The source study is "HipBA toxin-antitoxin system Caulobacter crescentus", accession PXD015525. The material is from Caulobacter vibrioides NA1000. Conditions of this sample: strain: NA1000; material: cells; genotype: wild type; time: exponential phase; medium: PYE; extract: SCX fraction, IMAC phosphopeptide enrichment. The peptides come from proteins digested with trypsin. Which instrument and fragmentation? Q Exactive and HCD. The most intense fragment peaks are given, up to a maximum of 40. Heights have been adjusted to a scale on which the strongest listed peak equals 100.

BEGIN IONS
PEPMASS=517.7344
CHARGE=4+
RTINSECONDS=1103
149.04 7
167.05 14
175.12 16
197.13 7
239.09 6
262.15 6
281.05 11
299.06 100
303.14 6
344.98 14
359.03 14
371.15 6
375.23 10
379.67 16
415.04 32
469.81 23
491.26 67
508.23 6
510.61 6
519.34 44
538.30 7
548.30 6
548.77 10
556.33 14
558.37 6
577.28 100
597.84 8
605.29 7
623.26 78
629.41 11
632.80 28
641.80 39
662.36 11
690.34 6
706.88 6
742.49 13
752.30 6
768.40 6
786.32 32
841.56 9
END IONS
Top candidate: YRGMDYEGDGRETYLSR
Assignment confidence: 0.99
Modifications: none
Molecular formula: C87H130N26O31S
Precursor mass error: -1.5 ppm
Share of listed intensity explained: 50%
Bonds covered: 10 of 16
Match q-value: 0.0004
Source protein: TonB-dependent receptor (CCNA_00858, A0A0H3C6P3)
Location: 270-286
Protein's organism: Caulobacter vibrioides
Residues whose order the peaks leave open: Y1-M4, G10-T13
Peak identities:
| m/z | ion |
|---|---|
| 175.12 | y1 |
| 262.15 | y2 |
| 303.14 | b2-NH3 |
| 375.23 | y3 |
| 491.26 | y8 2+ |
| 508.23 | b4 |
| 538.30 | y4 |
| 548.77 | y9 2+ |
| 577.28 | y10 2+ |
| 623.26 | b5 |
| 632.80 | y11-H2O 2+ |
| 641.80 | y11 2+ |
| 786.32 | b6 |